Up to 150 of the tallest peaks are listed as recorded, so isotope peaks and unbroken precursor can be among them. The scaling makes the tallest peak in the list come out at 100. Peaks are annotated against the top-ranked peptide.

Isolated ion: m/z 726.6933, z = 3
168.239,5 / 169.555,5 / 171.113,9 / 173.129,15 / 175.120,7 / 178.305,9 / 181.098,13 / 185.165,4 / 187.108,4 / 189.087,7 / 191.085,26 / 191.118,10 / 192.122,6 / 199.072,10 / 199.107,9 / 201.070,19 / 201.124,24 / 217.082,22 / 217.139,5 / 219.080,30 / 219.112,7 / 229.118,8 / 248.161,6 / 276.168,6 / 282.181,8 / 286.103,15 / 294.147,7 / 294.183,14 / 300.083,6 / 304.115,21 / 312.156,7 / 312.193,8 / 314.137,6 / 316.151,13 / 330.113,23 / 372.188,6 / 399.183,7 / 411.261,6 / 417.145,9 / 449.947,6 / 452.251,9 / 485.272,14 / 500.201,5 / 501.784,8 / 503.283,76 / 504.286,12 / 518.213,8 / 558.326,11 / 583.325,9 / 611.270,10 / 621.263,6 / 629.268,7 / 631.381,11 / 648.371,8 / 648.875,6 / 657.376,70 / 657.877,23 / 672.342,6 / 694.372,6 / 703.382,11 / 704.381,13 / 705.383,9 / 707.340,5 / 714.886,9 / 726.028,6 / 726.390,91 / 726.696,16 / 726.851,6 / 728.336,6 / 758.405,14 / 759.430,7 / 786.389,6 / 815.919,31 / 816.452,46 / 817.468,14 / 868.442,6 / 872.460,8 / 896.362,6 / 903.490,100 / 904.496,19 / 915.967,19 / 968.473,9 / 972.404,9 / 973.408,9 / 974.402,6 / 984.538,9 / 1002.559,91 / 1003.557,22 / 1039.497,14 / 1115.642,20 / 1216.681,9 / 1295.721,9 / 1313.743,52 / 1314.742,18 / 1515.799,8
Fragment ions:
y2 248.161
y5 503.283
y6 631.381
y7 759.430
y8 816.452
y9 903.490
y9^2 452.251
y10 1002.559
y10^2 501.784
y11 1115.642
y11^2 558.326
y12 1216.681
y13 1313.743
y13^2 657.376
y14^2 714.886
y15 1515.799
y15^2 758.405
y16^2 815.919
y17^2 872.460
b2 219.080
y5-H2O 485.272
y13-H2O 1295.721
y13-H2O^2 648.371
b2-H2O 201.070
b3-H2O 330.113
b4-H2O 417.145
a2 191.085
precursor^3 726.696
int(PT-CO) 171.113
int(SL-CO) 173.129
int(PT-H2O) 181.098
int(VS) 187.108
int(SE-CO) 189.087
int(SE-H2O) 199.072
int(PT) 199.107
int(SL) 201.124
int(SE) 217.082
int(LD) 229.118
int(SES-H2O) 286.103
int(PTI-H2O) 294.183
int(SES) 304.115
int(PTI) 312.193
int(DPT) 314.137
int(SLD) 316.151
int(VSGQ) 372.188
int(PTIV) 411.261
y5 M+1 504.286
y13-H2O^2 M+1 648.875
y13^2 M+1 657.877
y9 M+1 904.496
y10 M+1 1003.557
y13 M+1 1314.742
Putative IDs:
1. MSESLDSDPTIVSGQKPGTTK	99%
Formula: C90H152N24O36S; Precursor error: +2.7 ppm; Neutral mass: 2177.058 Da; Order taken from the database: M1-S2, E3-S4, P17-T19, T20-K21

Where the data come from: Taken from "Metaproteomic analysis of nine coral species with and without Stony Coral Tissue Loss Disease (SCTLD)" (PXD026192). The sample: organism: Pseudodiploria clivosa; material: coral nubbin (tissue with skeleton). Digestion of the proteins employed trypsin. Analysis was carried out on Orbitrap Fusion Lumos.